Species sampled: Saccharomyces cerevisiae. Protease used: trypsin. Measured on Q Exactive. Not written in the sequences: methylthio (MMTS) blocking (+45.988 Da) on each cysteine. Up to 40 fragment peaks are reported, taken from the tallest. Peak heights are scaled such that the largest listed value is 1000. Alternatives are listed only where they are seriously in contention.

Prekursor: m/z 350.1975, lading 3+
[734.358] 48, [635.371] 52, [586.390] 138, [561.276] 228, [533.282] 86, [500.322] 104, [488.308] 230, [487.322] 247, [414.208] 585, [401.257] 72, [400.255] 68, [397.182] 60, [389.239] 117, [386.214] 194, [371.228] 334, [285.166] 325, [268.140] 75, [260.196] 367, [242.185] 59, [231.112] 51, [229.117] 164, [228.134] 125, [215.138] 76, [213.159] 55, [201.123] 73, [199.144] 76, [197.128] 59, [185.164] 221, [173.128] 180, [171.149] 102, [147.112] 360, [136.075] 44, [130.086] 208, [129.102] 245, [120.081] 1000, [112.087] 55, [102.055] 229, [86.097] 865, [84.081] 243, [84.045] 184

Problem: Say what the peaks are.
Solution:
147.112 → y1 +K
260.196 → y2 +I
389.239 → y3 +E
488.308 → y4 +V
635.371 → y5 +F
285.166 → b2 +RQ
414.208 → b3 +E
561.276 → b4 +F
129.102 → y1-H2O
130.086 → y1-NH3
242.185 → y2-H2O
371.228 → y3-H2O
268.140 → b2-NH3
397.182 → b3-NH3
386.214 → a3
533.282 → a4
201.123 → VE-CO internal
229.117 → VE internal
84.045 → immonium E-H2O
84.081 → immonium K-NH3
86.097 → immonium L/I
102.055 → immonium E
112.087 → immonium R-NH3
120.081 → immonium F

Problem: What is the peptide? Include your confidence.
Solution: RQEFVEIK, probability 99%